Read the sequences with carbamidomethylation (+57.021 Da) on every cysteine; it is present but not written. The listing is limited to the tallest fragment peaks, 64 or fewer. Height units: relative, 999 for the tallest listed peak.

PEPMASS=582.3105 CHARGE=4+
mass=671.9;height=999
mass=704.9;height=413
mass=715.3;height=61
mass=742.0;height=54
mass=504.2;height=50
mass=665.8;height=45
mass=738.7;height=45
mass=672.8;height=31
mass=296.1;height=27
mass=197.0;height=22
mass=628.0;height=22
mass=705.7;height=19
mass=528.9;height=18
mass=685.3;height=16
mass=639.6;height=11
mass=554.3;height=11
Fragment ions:
m/z 197.0: b2-H2O
m/z 296.1: b3-H2O
m/z 671.9: y17 3+
m/z 704.9: y18 3+
m/z 738.7: y19 3+
Candidate sequences:
1) (+42.01)-ATVPCLAEKLTSELITHICK	long shot
Neutral mass: 2325.213 Da

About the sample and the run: Organism: Homo sapiens. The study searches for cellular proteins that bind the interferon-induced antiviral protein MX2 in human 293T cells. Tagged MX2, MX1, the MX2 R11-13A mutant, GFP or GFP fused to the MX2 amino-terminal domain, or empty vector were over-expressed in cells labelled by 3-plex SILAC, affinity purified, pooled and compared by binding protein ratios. Protease: trypsin. Instrument: LTQ Orbitrap Velos. Fragment m/z values are accurate only to about 0.5.